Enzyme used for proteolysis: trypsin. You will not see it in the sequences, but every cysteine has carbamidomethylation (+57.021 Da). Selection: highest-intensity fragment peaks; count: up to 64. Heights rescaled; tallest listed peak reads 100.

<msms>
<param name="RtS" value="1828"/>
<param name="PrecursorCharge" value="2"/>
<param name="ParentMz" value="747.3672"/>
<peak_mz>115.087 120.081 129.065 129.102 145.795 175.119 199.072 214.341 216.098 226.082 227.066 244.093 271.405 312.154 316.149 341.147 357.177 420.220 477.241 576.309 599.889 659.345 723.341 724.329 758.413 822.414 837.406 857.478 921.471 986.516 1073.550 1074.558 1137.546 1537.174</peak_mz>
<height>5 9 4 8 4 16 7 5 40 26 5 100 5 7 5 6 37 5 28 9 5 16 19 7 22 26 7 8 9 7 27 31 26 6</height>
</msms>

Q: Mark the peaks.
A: 175.119 is y1+, 420.220 is y4+, 477.241 is y5+, 576.309 is y6+, 723.341 is y7+, 822.414 is y8+, 244.093 is b2+, 357.177 is b3+, 659.345 is y7-CH4SO+, 758.413 is y8-CH4SO+, 857.478 is y9-CH4SO+, 226.082 is b2-H2O+, 227.066 is b2-NH3+, 216.098 is a2+, 316.149 is int. SEV

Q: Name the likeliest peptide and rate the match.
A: NEISEVVM[+15.9949]VGGSTR (99%)

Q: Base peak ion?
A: Identity of m/z 244.093: b2+ - the first 2 residues (NE), charge 1+.

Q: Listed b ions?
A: b2 and b3.

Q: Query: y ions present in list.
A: y1, y4, y5, y6, y7 and y8.